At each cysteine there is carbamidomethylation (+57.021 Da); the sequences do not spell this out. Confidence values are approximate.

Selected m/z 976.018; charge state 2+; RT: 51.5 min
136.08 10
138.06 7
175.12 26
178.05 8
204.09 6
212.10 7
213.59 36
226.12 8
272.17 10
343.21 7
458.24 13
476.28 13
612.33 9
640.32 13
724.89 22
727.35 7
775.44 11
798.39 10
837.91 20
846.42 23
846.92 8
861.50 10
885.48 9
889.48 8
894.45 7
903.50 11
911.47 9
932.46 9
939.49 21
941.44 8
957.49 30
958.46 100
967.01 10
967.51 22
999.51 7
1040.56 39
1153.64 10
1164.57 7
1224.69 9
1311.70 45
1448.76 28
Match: AGFNLHSAIHQFRPDIK
Reliability: high, 99%
Modifications: none
Formula: C89H135N27O23
Matched intensity: 45%
Bonds covered: 8 of 16
From protein: Class II aldolase/adducin N-terminal domain-containing protein (DPMN_165753, A0A9D4ITJ5)
Ions assigned: y11 (1311.70); y8 (1040.56); y12 (1448.76); b15++ (846.42); parent-NH3++ (967.51); y12++ (724.89); b15-NH3++ (837.91); b6 (640.32); y6 (775.44); y7 (903.50); b8 (798.39); parent-H2O++ (967.01); y9 (1153.64); y10 (1224.69); b9 (911.47); y7-H2O (885.48); b7 (727.35); b9-NH3 (894.45)

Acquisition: Sampled organism(s): Dreissena polymorpha. The protein sample was treated with trypsin for digestion. Run on Q Exactive HF.